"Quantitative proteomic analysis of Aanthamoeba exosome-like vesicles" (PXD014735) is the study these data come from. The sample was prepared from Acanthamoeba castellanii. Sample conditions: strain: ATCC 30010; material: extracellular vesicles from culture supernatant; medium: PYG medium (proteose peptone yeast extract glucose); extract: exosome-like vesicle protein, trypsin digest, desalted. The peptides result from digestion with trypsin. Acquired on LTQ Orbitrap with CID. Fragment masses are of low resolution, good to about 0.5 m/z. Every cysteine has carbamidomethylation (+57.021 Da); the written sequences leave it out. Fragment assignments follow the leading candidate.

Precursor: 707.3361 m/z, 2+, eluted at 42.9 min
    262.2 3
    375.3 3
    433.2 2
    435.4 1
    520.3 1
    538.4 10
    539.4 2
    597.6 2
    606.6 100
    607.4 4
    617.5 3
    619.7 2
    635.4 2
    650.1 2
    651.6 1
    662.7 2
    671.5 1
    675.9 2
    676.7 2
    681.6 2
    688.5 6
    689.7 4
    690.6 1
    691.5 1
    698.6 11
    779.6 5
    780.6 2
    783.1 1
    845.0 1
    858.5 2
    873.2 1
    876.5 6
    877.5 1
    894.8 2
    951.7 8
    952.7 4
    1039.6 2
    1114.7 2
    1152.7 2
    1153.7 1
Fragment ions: 262.2 y2 +SR | 375.3 y3 +L | 538.4 y4 +Y | 651.6 y5 +L | 779.6 y7 +AG | 894.8 y8 +D | 951.7 y9 +G | 606.6 y11^2 +PY | 635.4 b6 | 876.5 b9 +AGL | 1039.6 b10 +Y | 1152.7 b11 +L | 617.5 b6-H2O | 688.5 b7-H2O | 858.5 b9-H2O | 698.6 prec-H2O^2 | 539.4 y4 isotope | 780.6 y7 isotope | 952.7 y9 isotope | 1153.7 b11 isotope
Call: DSPYGDAGLYLSR
Match probability: 0.99
Modifications: none; Chemical formula: C62H92N16O22; Monoisotopic mass: 1412.6572 Da; Mass error: +0.3 ppm; Bonds covered: 8 of 12; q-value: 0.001; Protein: Leucine-binding protein domain-containing protein (ACA1_279470, L8H749); Location: 82-94; Precursor neutral mass: 1412.658 Da; Cleavage: one end was not made by the enzyme; Order not shown by the fragments: D1-S2, P3-Y4, A7-G8, S12-R13